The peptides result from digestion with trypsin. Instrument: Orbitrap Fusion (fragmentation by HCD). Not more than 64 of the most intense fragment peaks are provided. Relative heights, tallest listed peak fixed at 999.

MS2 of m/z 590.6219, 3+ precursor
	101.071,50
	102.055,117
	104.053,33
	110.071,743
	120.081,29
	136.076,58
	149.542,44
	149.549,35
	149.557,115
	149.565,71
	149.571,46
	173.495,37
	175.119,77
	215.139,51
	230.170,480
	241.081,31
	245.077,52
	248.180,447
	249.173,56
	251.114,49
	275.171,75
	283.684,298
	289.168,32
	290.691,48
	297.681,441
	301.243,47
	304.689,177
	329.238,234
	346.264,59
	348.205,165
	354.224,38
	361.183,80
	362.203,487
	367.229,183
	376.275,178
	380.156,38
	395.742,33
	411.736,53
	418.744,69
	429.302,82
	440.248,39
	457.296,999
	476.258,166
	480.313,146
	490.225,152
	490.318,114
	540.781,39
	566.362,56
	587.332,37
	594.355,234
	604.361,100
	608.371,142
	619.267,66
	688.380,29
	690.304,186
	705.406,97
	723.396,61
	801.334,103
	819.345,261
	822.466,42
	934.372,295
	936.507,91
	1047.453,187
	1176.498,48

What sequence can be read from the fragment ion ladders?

The precursor, m/z 590.6219 with charge state 3+, has neutral mass 1768.844 Da.

y series, reading in from the C-terminus, initial value water plus a proton (19.018):
y ion 361.183: +342.165 = a gap that may be R + W (this step gives no order)
y ion 490.225: +129.042 = E
y ion 619.267: +129.042 = E
y ion 690.304: +71.037 = A
y ion 819.345: +129.041 = E
y ion 934.372: +115.027 = D
y ion 1047.453: +113.081 = L/I
y ion 1176.498: +129.045 = E
From the final y ion to the whole peptide (MH+): 593.35 = a gap that this step does not resolve

Reading from the N-terminal end, the b series starts at a proton (1.007):
b1 329.238: +328.231 = V with the terminal +229.16
b2 457.296: +128.058 = Q
b3 594.355: +137.059 = H
b4 723.396: +129.041 = E

Putting the steps together: [+229.1629]-VQHELDEAEE(342.165 Da). This is not a full sequence. Any L could be I.

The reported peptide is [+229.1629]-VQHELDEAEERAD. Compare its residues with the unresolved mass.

The gap of 342.165 is RAD, calculated 342.165.
Calculated mass 1768.843 Da; observed 1768.844 Da.

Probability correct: 0.99
Matched peaks:
- Imm-Q, 101.071
- Imm-E, 102.055
- Imm-H, 110.071
- whole tag, 230.170
- int. DE, 245.077
- b(3)-NH3++, 289.168
- b(3)++, 297.681
- a(1), 301.243
- b(1), 329.238
- y(3), 361.183
- b(4)++, 362.203
- b(5)++, 418.744
- a(2), 429.302
- b(2), 457.296
- b(6)++, 476.258
- y(4), 490.225
- b(7)++, 540.781
- a(3), 566.362
- b(3), 594.355
- y(5), 619.267
- y(6), 690.304
- b(4), 723.396
- y(7)-H2O, 801.334
- y(7), 819.345
- y(8), 934.372
- y(9), 1047.453
- y(10), 1176.498